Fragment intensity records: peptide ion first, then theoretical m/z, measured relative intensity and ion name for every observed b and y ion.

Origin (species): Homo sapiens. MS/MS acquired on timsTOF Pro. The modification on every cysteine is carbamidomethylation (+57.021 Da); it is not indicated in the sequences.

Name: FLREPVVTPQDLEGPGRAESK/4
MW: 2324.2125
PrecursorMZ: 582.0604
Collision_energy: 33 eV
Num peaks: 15
322.1818 36 b5++
417.2609 11 b3
434.2245 36 y4
520.3004 51 b9++
522.2776 28 y10++
546.3035 30 b4
647.3471 30 y6
692.3468 100 y13++
742.4246 49 b6
744.3999 42 y7
801.4213 53 y8
841.4930 44 b7
930.4639 12 y9
1043.5480 30 y10
1158.5750 37 y11

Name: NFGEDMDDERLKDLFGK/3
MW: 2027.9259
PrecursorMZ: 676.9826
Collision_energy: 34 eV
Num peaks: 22
262.1186 54 b2
319.1401 36 b3
351.2027 49 y3
448.1827 37 b4
464.2867 34 y4
488.8005 52 y8++
553.3218 60 y9++
563.2096 26 b5
579.3137 13 y5
610.8353 26 y10++
668.3488 40 y11++
707.4086 18 y6
733.8690 85 y12++
783.3304 21 b13++
791.3825 61 y13++
855.9038 25 y14++
884.4146 100 y15++
957.9487 32 y16++
1105.6365 8 y9
1209.4476 10 b10
1220.6633 15 y10
1335.6903 14 y11

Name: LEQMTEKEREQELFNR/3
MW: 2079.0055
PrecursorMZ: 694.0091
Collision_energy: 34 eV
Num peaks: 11
371.1925 71 b3
549.3143 71 y4
637.8059 97 b10++
674.8521 8 y10++
678.3569 53 y5
739.3734 100 y11++
789.8972 94 y12++
855.4174 75 y13++
919.4467 79 y14++
983.9680 63 y15++
989.4608 63 b8

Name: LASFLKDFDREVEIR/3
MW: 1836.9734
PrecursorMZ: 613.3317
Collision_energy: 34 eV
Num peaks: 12
288.2030 17 y2
401.2325 100 y6++
516.3140 38 y4
532.2802 61 y8++
589.7936 98 y9++
653.8411 81 y10++
710.3832 75 y11++
711.3748 76 b12++
783.9174 53 y12++
827.4334 61 y13++
862.9520 86 y14++
1063.5531 19 y8

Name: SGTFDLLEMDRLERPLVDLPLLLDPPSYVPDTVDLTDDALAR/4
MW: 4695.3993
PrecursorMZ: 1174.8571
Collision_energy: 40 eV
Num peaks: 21
430.2773 25 y4
437.7351 57 y8++
545.3042 42 y5
660.3311 28 y6
701.3464 100 y13++
761.3788 36 y7
863.4146 21 b8
874.4629 43 y8
880.9354 65 b15++
924.4547 54 y17++
972.9811 91 y18++
987.0117 13 b17++
989.4898 50 y9
1030.4945 61 y19++
1088.5582 15 y10
1101.0671 40 b19++
1189.6060 39 y11
1206.1356 63 b21++
1262.6776 50 b22++
1376.7332 64 b24++
1401.6857 29 y13